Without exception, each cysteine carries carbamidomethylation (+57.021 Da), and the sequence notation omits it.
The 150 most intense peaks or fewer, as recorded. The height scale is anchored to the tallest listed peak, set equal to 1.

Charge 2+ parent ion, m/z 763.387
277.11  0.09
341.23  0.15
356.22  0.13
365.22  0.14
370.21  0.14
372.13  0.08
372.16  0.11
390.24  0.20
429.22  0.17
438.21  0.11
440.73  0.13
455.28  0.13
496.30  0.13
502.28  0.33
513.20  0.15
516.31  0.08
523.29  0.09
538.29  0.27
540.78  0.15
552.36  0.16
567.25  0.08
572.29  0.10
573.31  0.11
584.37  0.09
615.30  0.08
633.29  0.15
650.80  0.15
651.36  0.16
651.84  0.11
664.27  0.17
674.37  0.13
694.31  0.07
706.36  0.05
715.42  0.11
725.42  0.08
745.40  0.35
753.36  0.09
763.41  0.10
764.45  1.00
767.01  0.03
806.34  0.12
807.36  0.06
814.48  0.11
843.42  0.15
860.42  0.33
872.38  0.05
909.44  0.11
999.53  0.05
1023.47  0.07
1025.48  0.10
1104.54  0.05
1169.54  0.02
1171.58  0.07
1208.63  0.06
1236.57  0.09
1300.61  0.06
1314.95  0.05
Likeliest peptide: LLEFYDATAHFAK
Conf.: confident
Competing matches: none
Modified residues: none
Molecular formula: C73H104N16O20
Intensity explained: 22%
Bond coverage: 8 of 12
Protein: Conserved oligomeric Golgi complex subunit 7 (COG7, P83436)
Position in protein: 314-326
Fragment assignments: 356.22 [b3] | 365.22 [y3] | 502.28 [y4] | 572.29 [b10-H2O^2] | 573.31 [y5] | 674.37 [y6] | 745.40 [y7] | 860.42 [y8] | 1023.47 [y9]

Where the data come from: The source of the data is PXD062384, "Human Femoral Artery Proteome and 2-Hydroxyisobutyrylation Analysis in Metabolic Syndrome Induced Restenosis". The material is from Homo sapiens. The peptides result from digestion with trypsin. Measurements were performed with timsTOF Pro as the instrument. The peak lists were processed by MaxQuant, which moves fragments of known charge to their 1+ m/z.